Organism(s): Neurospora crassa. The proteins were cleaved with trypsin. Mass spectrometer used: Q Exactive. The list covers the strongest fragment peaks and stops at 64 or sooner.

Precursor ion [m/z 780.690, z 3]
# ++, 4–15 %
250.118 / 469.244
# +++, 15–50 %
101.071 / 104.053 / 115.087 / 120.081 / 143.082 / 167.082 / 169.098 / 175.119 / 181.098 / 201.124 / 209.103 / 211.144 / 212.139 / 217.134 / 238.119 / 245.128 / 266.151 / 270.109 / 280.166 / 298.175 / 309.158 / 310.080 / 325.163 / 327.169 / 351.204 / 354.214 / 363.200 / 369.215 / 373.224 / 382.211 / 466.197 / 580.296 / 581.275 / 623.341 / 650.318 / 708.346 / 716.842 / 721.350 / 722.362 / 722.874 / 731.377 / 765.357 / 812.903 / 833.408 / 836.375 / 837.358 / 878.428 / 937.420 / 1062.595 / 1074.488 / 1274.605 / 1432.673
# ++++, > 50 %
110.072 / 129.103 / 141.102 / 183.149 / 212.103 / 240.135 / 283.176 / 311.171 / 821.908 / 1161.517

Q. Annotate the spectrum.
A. 212.103: b3-H3PO4, 110.072: immonium H, 1161.517: y10, 821.908: y15++, 311.171: b4-H3PO4, 183.149: PI-CO internal, 721.350: y6, 937.420: y8, 1074.488: y9, 175.119: y1, 143.082: b2, 382.211: b5-H3PO4, 211.144: PI internal, 878.428: y16-H2O++, 836.375: y7, 716.842: y13++, 369.215: PISA internal, 298.175: PIS internal, 101.071: immonium Q, 115.087: a2, 1274.605: y11, 1432.673: y13, 310.080: b3, 201.124: IS internal, 363.200: y3, 812.903: y15-H2O++, 104.053: immonium M, 280.166: PIS-H2O internal, 469.244: b6-H3PO4

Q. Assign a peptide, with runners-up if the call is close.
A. AAS(ph)VASMPISAISHTDTQESTR, probability 95%

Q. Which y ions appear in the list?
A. y1, y3, y6, y7, y8, y9, y10, y11, y13 and y15.

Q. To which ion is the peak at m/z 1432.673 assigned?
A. Assignment for m/z 1432.673: y13, i.e. the last 13 residues (SAISHTDTQESTR), charge 1+.

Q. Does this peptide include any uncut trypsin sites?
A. It has none.